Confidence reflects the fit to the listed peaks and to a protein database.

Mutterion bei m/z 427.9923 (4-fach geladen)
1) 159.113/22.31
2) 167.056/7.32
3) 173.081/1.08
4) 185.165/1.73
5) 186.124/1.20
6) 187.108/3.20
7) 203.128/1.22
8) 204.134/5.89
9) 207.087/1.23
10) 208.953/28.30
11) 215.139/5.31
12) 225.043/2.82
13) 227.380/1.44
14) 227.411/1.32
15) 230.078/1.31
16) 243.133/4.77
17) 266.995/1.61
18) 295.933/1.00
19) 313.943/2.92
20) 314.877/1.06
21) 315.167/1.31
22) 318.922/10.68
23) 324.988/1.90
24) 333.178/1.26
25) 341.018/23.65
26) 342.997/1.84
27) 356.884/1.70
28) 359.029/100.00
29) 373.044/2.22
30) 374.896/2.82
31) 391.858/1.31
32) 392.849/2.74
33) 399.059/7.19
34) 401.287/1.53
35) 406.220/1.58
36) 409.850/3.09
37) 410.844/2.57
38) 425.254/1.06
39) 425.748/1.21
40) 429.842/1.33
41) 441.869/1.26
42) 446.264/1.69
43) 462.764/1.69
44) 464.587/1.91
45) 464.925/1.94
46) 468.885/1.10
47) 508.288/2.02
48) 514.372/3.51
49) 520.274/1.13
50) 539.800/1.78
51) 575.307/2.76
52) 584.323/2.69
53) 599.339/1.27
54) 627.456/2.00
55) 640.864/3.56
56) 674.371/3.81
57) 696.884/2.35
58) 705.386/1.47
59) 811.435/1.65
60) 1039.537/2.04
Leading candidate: SVLEIKDLHVEIEGK [low, 50%]; or SVIEIKDLHVEIEGK [low, 50%]
Leucine and isoleucine cannot be told apart here.
Identified fragments (top candidate): a2 = 159.113, y2-H2O = 186.124, b2 = 187.108, y2 = 204.134, y3-H2O = 315.167, y3 = 333.178, y7++ = 406.220, y4 = 446.264, y8++ = 462.764, y13+++ = 508.288, y9++ = 520.274, y5 = 575.307, y10++ = 584.323, y11++ = 640.864, y6 = 674.371, y12++ = 705.386, y7 = 811.435, y9 = 1039.537

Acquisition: Sample: Streptococcus pneumoniae D39. The sample: strain: D39; material: cell lysate; medium: C+Y medium; time: exponential phase (OD600 0.2); extract: GFP-Trap pull-down. Proteolytic enzyme: trypsin. Spectra were acquired on Orbitrap Exploris 480.